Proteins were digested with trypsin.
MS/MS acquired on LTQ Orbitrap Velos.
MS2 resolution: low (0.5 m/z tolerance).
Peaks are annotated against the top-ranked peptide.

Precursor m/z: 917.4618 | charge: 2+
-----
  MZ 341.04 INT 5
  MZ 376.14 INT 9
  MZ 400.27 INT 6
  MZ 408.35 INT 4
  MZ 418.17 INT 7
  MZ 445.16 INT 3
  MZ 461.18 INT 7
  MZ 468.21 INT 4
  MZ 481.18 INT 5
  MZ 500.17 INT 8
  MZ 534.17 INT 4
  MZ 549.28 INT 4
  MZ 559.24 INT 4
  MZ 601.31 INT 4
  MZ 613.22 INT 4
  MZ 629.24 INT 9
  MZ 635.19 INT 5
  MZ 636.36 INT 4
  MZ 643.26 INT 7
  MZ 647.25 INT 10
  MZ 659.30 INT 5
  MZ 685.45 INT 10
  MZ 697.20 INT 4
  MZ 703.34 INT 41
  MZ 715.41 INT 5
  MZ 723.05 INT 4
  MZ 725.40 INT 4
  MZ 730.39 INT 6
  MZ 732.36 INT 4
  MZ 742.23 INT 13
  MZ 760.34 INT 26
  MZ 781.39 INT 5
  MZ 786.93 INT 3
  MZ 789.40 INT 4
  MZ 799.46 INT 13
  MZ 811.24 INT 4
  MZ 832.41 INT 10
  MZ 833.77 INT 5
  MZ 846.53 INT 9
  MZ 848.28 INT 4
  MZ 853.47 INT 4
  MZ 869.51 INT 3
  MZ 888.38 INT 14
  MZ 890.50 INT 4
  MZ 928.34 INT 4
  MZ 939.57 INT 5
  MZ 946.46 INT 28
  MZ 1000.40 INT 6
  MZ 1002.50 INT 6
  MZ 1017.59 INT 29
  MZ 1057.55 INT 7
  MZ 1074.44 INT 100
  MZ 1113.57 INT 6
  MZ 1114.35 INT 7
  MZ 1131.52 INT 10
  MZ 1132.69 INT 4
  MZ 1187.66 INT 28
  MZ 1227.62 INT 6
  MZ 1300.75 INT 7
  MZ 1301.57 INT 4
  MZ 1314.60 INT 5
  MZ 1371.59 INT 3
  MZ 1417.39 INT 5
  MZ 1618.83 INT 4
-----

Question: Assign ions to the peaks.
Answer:
y4 418.17
y5 549.28
y7 703.34
y8 832.41
y9 946.46
y10 1017.59
y11 1074.44
y12 1187.66
y13 1300.75
b5 534.17
b6 647.25
b7 760.34
b9 888.38
b10 1002.50
b11 1131.52
y4-H2O 400.27
y7-H2O 685.45
y9-H2O 928.34
y10-NH3 1000.40
y10-H2O++ 500.17
y11-NH3 1057.55
b4-H2O 445.16
b6-H2O 629.24
b7-H2O 742.23
b8-H2O 799.46
b11-H2O 1113.57
a7 732.36
a8 789.40
b11 iso1 1132.69
y13 iso1 1301.57

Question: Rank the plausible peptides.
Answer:
* SPYDALLGANEPGMTVAK, confident, 99%

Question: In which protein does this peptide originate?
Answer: carboxypeptidase Taq (LdCL_140006700, A0A3Q8IBW2), residues 151 to 168; it is shared, with other genes numbering 2.

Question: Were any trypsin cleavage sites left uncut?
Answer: The peptide contains none.

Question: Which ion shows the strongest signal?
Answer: m/z 1074.44 corresponds to y11, i.e. the last 11 residues (GANEPGMTVAK), charge 1+.